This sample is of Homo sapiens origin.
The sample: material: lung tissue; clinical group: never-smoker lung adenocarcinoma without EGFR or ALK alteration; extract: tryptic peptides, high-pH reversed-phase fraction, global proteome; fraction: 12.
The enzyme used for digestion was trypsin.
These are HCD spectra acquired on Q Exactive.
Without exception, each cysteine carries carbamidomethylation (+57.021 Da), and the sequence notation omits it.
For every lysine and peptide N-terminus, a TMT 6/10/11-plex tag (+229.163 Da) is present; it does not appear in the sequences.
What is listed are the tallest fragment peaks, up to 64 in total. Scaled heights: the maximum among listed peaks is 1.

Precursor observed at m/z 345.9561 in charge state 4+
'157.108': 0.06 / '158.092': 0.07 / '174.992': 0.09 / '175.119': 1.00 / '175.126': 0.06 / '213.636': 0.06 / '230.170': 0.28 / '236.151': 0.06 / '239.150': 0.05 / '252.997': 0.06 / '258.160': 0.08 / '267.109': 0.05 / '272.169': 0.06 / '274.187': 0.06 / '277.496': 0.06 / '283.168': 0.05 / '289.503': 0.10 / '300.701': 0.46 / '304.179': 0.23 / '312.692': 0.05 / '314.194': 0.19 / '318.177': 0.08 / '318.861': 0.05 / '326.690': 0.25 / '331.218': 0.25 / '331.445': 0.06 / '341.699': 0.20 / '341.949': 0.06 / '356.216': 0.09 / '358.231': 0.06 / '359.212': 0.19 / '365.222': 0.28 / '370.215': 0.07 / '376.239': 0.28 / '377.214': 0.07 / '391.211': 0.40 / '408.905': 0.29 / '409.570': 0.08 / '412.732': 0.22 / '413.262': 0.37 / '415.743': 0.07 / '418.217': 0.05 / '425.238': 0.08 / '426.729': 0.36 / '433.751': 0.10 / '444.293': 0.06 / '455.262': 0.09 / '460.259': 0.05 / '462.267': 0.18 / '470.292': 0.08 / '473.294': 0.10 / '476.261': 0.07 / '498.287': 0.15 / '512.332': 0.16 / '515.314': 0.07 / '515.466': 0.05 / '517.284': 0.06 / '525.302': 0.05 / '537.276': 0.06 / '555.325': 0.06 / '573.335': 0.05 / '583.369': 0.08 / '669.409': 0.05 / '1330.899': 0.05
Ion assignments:
- y1, 175.12
- y2, 331.22
- y5++, 300.70
- y6++, 365.22
- y7++, 433.75
- y7+++, 289.50
- b1, 359.21
- b2, 515.31
- b2++, 258.16
- b3++, 326.69
- b4++, 391.21
- b5++, 426.73
- b6++, 476.26
- y1-H2O, 157.11
- y1-NH3, 158.09
- y2-NH3, 314.19
- y3-NH3, 413.26
- y4-NH3, 512.33
- y5-NH3, 583.37
- y6-H2O++, 356.22
- y7-NH3++, 425.24
- b2-NH3, 498.29
- b3-NH3++, 318.18
- b5-NH3++, 418.22
- b7-NH3++, 517.28
- prec-NH3++++, 341.70
- int. HE, 267.11
- cleaved tag, 230.17
- prec-NH3++++ isotope, 341.95
Peptide: ERHEAVVRR - 99%
Elemental formula: C55[13C]4H102N21[15N]O16
Explained intensity: 65%
Organism: Homo sapiens
Precursor neutral mass: 1379.795 Da